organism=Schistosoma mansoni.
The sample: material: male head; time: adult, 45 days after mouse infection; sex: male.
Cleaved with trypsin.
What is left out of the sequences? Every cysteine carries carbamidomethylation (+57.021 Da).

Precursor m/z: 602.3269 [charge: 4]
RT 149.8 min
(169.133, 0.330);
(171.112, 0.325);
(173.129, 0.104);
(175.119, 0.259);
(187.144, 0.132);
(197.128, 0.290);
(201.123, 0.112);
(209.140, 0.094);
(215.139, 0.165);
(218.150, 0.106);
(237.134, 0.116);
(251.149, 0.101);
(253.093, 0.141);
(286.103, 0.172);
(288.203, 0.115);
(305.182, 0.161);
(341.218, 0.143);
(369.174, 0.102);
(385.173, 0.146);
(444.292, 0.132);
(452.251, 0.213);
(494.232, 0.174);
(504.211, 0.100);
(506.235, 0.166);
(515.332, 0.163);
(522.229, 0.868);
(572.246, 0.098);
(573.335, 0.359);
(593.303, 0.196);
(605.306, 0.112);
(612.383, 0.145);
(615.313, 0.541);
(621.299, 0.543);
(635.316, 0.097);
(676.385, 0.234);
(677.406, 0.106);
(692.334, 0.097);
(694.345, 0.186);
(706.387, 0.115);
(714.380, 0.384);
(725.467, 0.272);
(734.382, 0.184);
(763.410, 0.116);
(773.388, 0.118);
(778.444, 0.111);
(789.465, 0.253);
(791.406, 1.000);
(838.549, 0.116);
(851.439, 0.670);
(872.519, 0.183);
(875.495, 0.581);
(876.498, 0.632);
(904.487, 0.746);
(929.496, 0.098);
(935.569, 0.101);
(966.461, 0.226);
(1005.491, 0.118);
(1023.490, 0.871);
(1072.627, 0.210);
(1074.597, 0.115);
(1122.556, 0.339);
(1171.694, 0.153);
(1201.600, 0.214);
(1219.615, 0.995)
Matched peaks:
218.15  y2 +AK
305.18  y3 +S
452.25  y4 +F
615.31  y5 +Y
714.38  y6 +V
851.44  y7 +H
966.46  y8 +N(+0.98)
1023.49  y9 +G
1122.56  y10 +V
1219.62  y11 +P
171.11  b2 +LG
904.49  b9
1074.60  b11 +LG
201.12  y2-17
1201.60  y11-18
876.50  a9
369.17  internal PVGN(+0.98)
385.17  internal PTAD
506.24  internal PVGN(+0.98)H
522.23  internal PTADH
605.31  internal PVGN(+0.98)HV
621.30  internal PTADHV
Likeliest peptide: LGLPTADHVLGLPVGN(+0.98)HVYFSAK (very high)
Modifications: deamidation on N16; Theoretical neutral mass: 2405.2743 Da; Precursor error: +1.7 ppm; Matched intensity: 52%; Precursor neutral mass: 2405.278 Da; Order not fixed by the main ion series: L1-G2, L3-V9, L10-G11, A22-K23